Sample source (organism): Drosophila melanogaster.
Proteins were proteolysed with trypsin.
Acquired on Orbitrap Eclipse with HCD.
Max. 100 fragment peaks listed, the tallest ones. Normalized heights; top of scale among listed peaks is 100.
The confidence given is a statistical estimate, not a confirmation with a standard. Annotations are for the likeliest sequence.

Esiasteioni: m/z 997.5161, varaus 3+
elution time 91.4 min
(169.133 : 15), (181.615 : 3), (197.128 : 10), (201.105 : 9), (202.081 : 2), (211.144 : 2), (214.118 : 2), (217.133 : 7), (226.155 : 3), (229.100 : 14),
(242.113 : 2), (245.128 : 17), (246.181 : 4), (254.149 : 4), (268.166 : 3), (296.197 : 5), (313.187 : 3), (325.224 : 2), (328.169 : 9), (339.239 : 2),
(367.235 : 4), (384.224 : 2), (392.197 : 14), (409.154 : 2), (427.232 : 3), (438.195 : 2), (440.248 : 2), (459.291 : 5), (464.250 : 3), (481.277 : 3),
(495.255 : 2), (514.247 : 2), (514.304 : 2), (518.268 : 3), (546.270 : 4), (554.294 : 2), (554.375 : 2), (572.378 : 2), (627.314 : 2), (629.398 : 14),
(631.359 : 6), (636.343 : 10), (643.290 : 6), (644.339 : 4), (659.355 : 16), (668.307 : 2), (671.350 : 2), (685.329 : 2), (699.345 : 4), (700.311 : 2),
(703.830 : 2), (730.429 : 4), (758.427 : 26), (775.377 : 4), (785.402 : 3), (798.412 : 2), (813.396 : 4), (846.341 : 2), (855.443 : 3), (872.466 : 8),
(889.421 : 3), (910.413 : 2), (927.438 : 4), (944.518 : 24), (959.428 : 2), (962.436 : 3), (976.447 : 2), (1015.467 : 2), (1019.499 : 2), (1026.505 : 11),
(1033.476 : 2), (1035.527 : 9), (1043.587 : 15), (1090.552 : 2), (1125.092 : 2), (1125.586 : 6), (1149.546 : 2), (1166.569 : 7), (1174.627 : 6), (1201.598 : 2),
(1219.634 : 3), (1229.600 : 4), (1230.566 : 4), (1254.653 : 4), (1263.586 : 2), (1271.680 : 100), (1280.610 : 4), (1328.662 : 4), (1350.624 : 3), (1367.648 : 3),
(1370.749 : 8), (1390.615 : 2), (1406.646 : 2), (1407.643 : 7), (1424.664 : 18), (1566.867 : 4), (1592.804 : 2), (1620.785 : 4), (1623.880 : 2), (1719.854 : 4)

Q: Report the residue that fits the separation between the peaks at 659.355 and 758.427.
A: The gap comes to 99.072. The residue that fits is valine (V), residue mass 99.068.

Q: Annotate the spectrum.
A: {"y11": 1271.680, "b7": 758.427, "y8": 944.518, "b13": 1424.664, "b2": 245.128, "b6": 659.355, "internal-PV-CO": 169.133, "y9": 1043.587, "b3": 392.197, "y6": 629.398, "internal-PM": 229.100, "y11(2+)": 636.343, "internal-PV": 197.128, "b9": 1035.527, "internal-VPM": 328.169, "internal-PM-CO": 201.105, "b8": 872.466, "y12": 1370.749, "b13-NH3": 1407.643, "a2": 217.133, "b10": 1166.569, "internal-PMVWE": 643.290, "a6": 631.359, "y10": 1174.627, "internal-PVV": 296.197, "y4": 459.291, "internal-GPV": 254.149, "a7": 730.429, "internal-PGLV": 367.235, "internal-PGLVNY": 644.339, "y11-NH3": 1254.653, "b15": 1620.785, "y2": 246.181, "b16": 1719.854, "b5": 546.270, "b11": 1280.610, "y14": 1566.867, "internal-PGLVN": 481.277, "b12-NH3": 1350.624, "b12": 1367.648, "y8-NH3(2+)": 464.250, "b8-NH3": 855.443, "internal-PGL": 268.166, "internal-NVV": 313.187, "internal-VN": 214.118, "internal-GLVN": 384.224, "b13-H2O": 1406.646, "y5": 572.378, "internal-PMVW": 514.247, "internal-SGP": 242.113, "internal-NYM": 409.154, "internal-PMVWEG": 700.311, "y15": 1623.880, "b10-NH3": 1149.546, "internal-NS": 202.081, "b11-NH3": 1263.586}

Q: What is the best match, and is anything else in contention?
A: PFFPGLVNYMNSGPVVPMVWEGLNVVK (confident)

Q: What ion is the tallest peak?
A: m/z 1271.680 is due to y11, that is, the last 11 residues (PMVWEGLNVVK), charge 1+.